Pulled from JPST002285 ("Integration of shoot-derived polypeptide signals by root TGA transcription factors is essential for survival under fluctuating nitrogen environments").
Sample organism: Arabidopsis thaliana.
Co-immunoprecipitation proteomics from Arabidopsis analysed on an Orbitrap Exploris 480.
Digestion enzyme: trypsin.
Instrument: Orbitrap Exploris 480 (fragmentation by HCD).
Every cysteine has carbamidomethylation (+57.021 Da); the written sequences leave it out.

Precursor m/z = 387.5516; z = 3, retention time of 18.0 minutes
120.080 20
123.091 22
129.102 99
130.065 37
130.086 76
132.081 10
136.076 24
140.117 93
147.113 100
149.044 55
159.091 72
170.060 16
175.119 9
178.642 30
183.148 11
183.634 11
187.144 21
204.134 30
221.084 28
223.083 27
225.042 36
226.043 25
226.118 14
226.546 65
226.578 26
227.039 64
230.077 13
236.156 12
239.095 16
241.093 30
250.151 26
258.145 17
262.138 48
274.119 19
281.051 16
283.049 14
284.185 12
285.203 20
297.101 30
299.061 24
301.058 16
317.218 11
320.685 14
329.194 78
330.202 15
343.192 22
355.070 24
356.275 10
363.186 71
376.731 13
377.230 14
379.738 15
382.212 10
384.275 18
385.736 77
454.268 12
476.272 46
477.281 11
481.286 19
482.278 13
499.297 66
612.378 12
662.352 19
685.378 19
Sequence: RKVDWLTDK
Confidence: secure, 99%
Mods: none | Formula: C52H85N15O15 | Calculated mass: 1159.6350 Da | Error: -1.7 ppm | Matched intensity: 39% | Bond coverage: 7 of 8 | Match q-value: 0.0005 | Measured neutral mass: 1159.633 Da | Residues whose order the peaks leave open: R1-K2
Labelled peaks: 147.113 -> y1, 129.102 -> y1-H2O, 130.086 -> y1-NH3, 159.091 -> immonium W, 363.186 -> y3, 499.297 -> b4, 262.138 -> y2, 476.272 -> y4, 250.151 -> b4++, 343.192 -> b5++, 285.203 -> b2, 481.286 -> b4-H2O, 685.378 -> b5, 662.352 -> y5, 384.275 -> b3, 482.278 -> b4-NH3, 183.634 -> b3-H2O++, 356.275 -> a3